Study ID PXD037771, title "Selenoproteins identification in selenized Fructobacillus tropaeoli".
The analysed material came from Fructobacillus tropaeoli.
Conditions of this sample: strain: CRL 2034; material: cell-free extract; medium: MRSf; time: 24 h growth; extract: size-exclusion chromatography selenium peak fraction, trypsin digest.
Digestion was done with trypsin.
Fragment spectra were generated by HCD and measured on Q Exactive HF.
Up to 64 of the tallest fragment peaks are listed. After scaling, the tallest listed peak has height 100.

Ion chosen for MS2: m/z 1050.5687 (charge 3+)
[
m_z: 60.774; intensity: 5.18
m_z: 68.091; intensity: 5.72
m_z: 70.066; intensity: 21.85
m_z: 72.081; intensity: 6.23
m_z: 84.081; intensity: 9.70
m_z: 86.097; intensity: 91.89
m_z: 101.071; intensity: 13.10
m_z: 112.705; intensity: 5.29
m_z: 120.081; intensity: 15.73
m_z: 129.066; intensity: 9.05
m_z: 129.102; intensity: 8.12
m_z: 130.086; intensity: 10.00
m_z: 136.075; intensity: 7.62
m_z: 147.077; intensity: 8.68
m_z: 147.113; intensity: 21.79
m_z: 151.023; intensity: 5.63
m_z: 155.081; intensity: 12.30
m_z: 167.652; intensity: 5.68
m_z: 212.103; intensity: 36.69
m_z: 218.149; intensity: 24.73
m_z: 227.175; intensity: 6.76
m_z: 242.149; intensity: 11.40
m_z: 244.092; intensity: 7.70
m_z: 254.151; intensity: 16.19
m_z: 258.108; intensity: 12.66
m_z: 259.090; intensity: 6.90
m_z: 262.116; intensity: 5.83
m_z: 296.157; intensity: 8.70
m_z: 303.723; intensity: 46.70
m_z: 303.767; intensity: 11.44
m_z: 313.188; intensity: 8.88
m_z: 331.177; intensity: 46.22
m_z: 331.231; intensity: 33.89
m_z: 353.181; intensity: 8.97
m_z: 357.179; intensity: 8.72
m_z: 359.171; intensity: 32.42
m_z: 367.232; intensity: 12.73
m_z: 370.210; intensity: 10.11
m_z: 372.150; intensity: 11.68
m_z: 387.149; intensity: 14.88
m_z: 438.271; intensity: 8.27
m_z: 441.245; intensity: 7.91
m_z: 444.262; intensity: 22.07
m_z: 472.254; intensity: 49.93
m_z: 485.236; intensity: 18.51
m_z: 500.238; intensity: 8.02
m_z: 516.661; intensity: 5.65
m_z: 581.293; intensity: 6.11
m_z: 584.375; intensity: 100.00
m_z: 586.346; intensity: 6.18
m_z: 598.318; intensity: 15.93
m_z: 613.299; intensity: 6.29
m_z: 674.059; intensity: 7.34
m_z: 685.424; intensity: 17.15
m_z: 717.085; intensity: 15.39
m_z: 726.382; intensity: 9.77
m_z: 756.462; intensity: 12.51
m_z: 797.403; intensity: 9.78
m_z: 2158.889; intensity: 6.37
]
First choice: LDQQLQAIGAEELPGGFLITGGNAATPGVLAK
Confidence in the match: highly likely, 90%
Molecular formula: C140H229N37O45 | Calculated mass: 3148.6768 Da | Error: +2.4 ppm | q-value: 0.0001 | Protein's organism: Fructobacillus tropaeoli | Precursor neutral mass: 3148.684 Da | Order taken from the database: L1-Q3, A7-A24, P27-V29
Ion assignments:
mz,ion
584.375,y6
86.097,imm. L/I
472.254,internal PGGFL
212.103,internal PGG
331.231,y3
359.171,internal PGGF
218.149,y2
70.066,imm. P
147.113,y1
485.236,b4
685.424,y7
254.151,internal PGV
598.318,b5
120.081,imm. F
387.149,internal GAEE
101.071,imm. Q
367.232,internal PGVL
258.108,internal GAE
756.462,y8
155.081,internal PG
372.150,internal DQQ
242.149,internal QL
370.210,internal QQL
130.086,y1-NH3
726.382,b6
84.081,imm. K-NH3
129.066,internal GA
313.188,internal LQA
357.179,b3
438.271,internal PGVLA
129.102,y1-H2O
441.245,internal QLQA
244.092,internal DQ
259.090,internal EE
227.175,internal LI
72.081,imm. V
581.293,b5-NH3
262.116,internal GGF